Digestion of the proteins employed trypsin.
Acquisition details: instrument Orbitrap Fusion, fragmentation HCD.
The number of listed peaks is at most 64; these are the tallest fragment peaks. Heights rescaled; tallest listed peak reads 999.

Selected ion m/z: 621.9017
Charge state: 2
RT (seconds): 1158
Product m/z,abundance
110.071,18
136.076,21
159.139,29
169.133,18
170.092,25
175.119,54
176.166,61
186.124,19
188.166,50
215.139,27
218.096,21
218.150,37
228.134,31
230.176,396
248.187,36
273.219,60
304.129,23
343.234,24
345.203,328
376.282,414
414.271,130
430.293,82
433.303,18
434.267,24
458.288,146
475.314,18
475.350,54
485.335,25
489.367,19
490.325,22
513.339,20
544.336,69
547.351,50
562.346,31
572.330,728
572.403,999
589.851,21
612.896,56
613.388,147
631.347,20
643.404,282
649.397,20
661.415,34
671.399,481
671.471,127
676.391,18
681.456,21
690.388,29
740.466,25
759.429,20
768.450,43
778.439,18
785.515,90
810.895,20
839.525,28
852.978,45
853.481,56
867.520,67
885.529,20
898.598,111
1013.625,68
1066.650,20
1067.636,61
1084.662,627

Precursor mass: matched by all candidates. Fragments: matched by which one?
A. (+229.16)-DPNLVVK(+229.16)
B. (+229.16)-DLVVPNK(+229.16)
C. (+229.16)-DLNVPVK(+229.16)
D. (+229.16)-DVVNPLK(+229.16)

(+229.16)-DLNVPVK(+229.16), option C.

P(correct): 99%
Peak assignments: {"b1": 345.203, "y1": 376.282, "a2": 430.293, "b2": 458.288, "y2": 475.350, "a3": 544.336, "b3": 572.330, "y3": 572.403, "p-H2O²⁺": 612.896, "p-NH3²⁺": 613.388, "a4": 643.404, "b4": 671.399, "y4": 671.471, "b5": 768.450, "y5": 785.515, "a6": 839.525, "b6": 867.520, "y6": 898.598}